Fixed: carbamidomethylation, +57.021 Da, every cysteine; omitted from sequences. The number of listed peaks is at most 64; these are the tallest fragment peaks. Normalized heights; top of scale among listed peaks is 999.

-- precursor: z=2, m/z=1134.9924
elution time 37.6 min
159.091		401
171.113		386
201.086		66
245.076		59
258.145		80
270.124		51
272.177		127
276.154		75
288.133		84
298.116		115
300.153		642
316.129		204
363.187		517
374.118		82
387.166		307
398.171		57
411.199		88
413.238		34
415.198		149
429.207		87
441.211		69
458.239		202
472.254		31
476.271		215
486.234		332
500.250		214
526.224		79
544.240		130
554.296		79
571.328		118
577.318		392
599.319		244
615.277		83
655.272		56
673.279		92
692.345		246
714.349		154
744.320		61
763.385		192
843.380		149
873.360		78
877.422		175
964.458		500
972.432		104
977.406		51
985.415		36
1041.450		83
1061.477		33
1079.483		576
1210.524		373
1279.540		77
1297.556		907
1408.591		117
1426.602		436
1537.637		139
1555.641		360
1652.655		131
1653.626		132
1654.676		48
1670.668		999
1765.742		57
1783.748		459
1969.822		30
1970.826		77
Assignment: VAEWLDEESMDSNADTLSEK (prob. 0.99)
Elemental formula: C94H145N23O40S
Theoretical neutral mass: 2267.9740 Da
Precursor mass error: -1.6 ppm
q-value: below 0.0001
Observed mass: 2267.970 Da
Peaks accounted for: 1670.668 (y15), 1297.556 (y12), 300.153 (b3), 1079.483 (y10), 363.187 (y3), 964.458 (y9), 1783.748 (y16), 1426.602 (y13), 159.091 (immonium W), 577.318 (y5), 171.113 (b2), 1210.524 (y11), 1555.641 (y14), 486.234 (b4), 387.166 (int AEW), 692.345 (y6), 599.319 (b5), 476.271 (y4), 500.250 (int AEWL), 316.129 (int EW), 458.239 (a4), 763.385 (y7), 877.422 (y8), 714.349 (b6), 415.198 (int WLD), 843.380 (b7), 1537.637 (y14-H2O), 1653.626 (y15-NH3), 1652.655 (y15-H2O), 544.240 (int EWLD), 1408.591 (y13-H2O), 298.116 (int EW-H2O), 972.432 (b8), 288.133 (int EW-CO), 1041.450 (b9-H2O), 374.118 (int DEE), 258.145 (y2-H2O), 1279.540 (y12-H2O), 276.154 (y2), 201.086 (int AE), 245.076 (int DE), 1765.742 (y16-H2O), 985.415 (y17++), 1061.477 (y10-H2O), 1969.822 (y17)

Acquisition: Sample organism: Nezara viridula. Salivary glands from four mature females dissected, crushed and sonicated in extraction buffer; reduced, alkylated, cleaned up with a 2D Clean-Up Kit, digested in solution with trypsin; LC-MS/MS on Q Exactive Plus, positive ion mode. Conditions of this sample: material: salivary glands; sex and stage: mature female; extract: soluble protein extract, trypsin digest. Proteolytic enzyme: trypsin. Recorded on Q Exactive Plus.